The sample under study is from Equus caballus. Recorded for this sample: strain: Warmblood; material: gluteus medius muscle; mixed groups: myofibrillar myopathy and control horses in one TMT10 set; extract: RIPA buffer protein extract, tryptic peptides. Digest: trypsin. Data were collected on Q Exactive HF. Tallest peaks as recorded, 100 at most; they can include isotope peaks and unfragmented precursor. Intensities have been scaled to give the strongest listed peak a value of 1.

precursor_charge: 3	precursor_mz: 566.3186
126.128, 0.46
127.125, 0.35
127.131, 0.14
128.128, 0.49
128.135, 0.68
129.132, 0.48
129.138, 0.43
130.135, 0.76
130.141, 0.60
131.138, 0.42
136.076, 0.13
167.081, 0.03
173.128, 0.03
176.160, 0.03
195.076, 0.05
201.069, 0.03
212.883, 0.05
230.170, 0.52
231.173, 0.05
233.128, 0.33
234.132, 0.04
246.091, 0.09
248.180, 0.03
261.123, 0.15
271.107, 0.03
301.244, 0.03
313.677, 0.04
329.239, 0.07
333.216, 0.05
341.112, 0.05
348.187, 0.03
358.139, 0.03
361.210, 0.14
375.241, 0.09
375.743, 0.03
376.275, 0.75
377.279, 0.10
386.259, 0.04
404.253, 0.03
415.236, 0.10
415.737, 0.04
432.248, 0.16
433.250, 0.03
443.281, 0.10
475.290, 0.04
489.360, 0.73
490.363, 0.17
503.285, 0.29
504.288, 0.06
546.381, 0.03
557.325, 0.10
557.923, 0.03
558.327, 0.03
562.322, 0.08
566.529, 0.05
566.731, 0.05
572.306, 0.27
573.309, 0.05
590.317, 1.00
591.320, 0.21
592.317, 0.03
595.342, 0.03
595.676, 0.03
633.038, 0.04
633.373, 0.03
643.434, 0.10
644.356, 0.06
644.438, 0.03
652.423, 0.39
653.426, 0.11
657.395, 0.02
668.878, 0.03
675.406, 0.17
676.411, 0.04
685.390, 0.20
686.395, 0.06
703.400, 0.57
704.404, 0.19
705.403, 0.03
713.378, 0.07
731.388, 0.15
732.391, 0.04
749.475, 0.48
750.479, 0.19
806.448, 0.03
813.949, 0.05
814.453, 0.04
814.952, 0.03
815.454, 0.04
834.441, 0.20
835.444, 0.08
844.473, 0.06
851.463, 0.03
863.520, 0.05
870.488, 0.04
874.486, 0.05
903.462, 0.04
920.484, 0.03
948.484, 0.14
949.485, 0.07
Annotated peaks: 126.128 (reporter ion) | 127.125 (reporter ion) | 127.131 (reporter ion) | 128.128 (reporter ion) | 128.135 (reporter ion) | 129.132 (reporter ion) | 129.138 (reporter ion) | 130.135 (reporter ion) | 130.141 (reporter ion) | 131.138 (reporter ion) | 136.076 (imm(Y)) | 230.170 (tag ion) | 231.173 (tag ion isotope) | 233.128 (int(PY-CO)) | 234.132 (int(PY-CO) isotope) | 246.091 (int(MN)) | 261.123 (int(PY)) | 333.216 (a1) | 361.210 (b1) | 375.241 (y4 2+) | 375.743 (y4 2+ isotope) | 376.275 (y1) | 377.279 (y1 isotope) | 404.253 (a2) | 432.248 (b2) | 433.250 (b2 isotope) | 475.290 (a3) | 489.360 (y2) | 490.363 (y2 isotope) | 503.285 (b3) | 504.288 (b3 isotope) | 562.322 (a4) | 572.306 (b4-H2O) | 573.309 (b4-H2O isotope) | 590.317 (b4) | 591.320 (b4 isotope) | 592.317 (b4 2nd isotope) | 652.423 (y3) | 653.426 (y3 isotope) | 668.878 (y10 2+) | 675.406 (a5) | 676.411 (a5 isotope) | 685.390 (b5-H2O) | 686.395 (b5-H2O isotope) | 703.400 (b5) | 704.404 (b5 isotope) | 705.403 (b5 2nd isotope) | 749.475 (y4) | 750.479 (y4 isotope) | 806.448 (a6) | 834.441 (b6) | 835.444 (b6 isotope) | 863.520 (y5) | 920.484 (a7) | 948.484 (b7) | 949.485 (b7 isotope)
Peptide call: (+229.16)-MAASIMNPYIK(+229.16) (0.99)
Modifications: a TMT 6/10/11-plex tag on the N-terminus and a TMT 6/10/11-plex tag on K11; Molecular formula: C71[13C]8H131N15[15N]2O19S2; Theoretical neutral mass: 1695.9458 Da; Precursor mass error: -6.9 ppm; Explained intensity: 87%; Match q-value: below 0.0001; Protein match: ATP synthase peripheral stalk subunit OSCP, mitochondrial (ATP5PO, A0A9L0SXV8); Observed mass: 1695.934 Da